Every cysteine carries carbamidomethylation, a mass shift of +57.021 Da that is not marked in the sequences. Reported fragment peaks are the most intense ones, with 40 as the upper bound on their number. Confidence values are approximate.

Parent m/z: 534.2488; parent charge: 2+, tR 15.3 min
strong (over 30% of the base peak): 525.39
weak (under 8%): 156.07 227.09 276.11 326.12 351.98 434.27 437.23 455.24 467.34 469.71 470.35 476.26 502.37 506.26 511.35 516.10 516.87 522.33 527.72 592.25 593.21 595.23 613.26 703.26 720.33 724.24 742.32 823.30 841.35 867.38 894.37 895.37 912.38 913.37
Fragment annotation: {"y1": 156.07, "y2": 227.09, "y3": 326.12, "y4": 455.24, "y5": 592.25, "y7²⁺": 434.27, "y8²⁺": 469.71, "b5": 613.26, "b6": 742.32, "b7": 841.35, "b8": 912.38, "b7-H2O": 823.30, "b8-H2O": 894.37, "precursor-H2O²⁺": 525.39, "y5 M+1": 593.21, "b8 M+1": 913.37}
Best candidate: EAFQHEVAH
P(correct): 0.99
Alternative assignments: none close
Chemical formula: C47H66N14O15
Monoisotopic mass: 1066.4832 Da
Precursor mass error: -0.2 ppm
Matched intensity: 82%
Neutral mass: 1066.483 Da
Termini: one end was not made by the enzyme
Residues the ladder does not order: F3-Q4

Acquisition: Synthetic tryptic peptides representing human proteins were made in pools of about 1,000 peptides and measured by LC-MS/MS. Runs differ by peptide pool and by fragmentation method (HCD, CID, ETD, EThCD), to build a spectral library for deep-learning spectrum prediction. The sample: run type: standard; material: synthetic tryptic peptide pool. Precursors were fragmented using CID; instrument: Orbitrap Fusion ETD. Fragment masses are of low resolution, good to about 0.5 m/z. Source: synthetic peptides.